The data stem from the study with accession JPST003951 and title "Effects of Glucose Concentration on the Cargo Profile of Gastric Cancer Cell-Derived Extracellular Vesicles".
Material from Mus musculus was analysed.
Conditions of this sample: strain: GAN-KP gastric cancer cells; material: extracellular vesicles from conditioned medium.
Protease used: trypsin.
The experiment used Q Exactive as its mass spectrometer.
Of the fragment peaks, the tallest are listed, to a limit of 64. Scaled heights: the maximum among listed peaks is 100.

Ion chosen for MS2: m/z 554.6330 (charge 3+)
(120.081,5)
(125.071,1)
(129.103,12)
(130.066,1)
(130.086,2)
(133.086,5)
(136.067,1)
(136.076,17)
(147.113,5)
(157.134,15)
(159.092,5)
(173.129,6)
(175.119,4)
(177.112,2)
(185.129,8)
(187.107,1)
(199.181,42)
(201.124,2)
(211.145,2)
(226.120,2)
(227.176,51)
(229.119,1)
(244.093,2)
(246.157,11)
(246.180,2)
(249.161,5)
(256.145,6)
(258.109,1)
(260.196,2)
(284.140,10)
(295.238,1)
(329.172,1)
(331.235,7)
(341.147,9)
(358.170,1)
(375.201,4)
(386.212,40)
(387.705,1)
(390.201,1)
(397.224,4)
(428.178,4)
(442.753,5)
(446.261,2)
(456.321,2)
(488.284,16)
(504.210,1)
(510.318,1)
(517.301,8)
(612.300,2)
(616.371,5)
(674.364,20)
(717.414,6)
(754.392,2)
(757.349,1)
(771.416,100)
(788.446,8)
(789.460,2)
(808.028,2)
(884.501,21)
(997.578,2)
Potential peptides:
1) ALSPQDYVATVADALK 0.99
Modifications: none
Molecular formula: C74H120N18O25
Error: +6.0 ppm
Bond coverage: 10 of 15
Measured neutral mass: 1660.877 Da
Stretches of unproven order: A1-L2, S3-D6, Y7-V8
Peaks accounted for: 129.103 (y1-H2O), 130.086 (y1-NH3), 136.076 (imm. Y), 147.113 (y1), 157.134 (a2), 173.129 (int(LS-CO)), 185.129 (b2), 201.124 (int(LS)), 226.120 (int(PQ)), 244.093 (int(QD)), 258.109 (int(ADA)), 260.196 (y2), 331.235 (y3), 341.147 (int(PQD)), 386.212 (y8-NH3^2), 428.178 (int(SPQD)), 446.261 (y4), 504.210 (int(PQDY)), 517.301 (y5), 612.300 (b6), 616.371 (y6), 717.414 (y7), 757.349 (b7-H2O), 771.416 (y8-NH3), 788.446 (y8)